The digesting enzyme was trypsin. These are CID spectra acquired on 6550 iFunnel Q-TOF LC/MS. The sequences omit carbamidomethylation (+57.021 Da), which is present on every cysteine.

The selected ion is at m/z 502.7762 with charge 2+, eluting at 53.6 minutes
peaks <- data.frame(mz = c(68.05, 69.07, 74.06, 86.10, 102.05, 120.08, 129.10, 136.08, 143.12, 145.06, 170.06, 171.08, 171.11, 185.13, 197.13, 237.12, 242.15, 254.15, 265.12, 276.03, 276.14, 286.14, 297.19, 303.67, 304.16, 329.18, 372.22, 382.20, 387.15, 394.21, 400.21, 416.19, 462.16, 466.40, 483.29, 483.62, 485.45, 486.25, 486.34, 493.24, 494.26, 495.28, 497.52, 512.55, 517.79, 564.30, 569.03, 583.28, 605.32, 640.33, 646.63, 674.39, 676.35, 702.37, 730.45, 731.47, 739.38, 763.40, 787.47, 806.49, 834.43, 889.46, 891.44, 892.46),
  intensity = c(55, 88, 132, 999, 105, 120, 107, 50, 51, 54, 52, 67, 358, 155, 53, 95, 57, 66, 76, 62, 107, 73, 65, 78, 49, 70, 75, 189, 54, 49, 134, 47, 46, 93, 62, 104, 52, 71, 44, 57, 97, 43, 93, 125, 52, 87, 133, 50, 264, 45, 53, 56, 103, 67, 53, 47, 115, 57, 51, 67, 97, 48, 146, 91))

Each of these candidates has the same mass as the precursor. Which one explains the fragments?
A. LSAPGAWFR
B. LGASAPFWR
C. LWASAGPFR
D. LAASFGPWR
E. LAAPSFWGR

The answer is B, LGASAPFWR. Series b and y, matched ions: 1 for A, 10 for B, 1 for C, 2 for D and 2 for E.

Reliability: very likely, 90%
Assignments:
* 86.10 = immonium L/I
* 120.08 = immonium F
* 143.12 = a2
* 171.11 = b2
* 242.15 = b3
* 329.18 = b4
* 372.22 = a5
* 382.20 = y6^2
* 400.21 = b5
* 494.26 = prec-NH3^2
* 605.32 = y4
* 676.35 = y5
* 763.40 = y6
* 834.43 = y7
* 891.44 = y8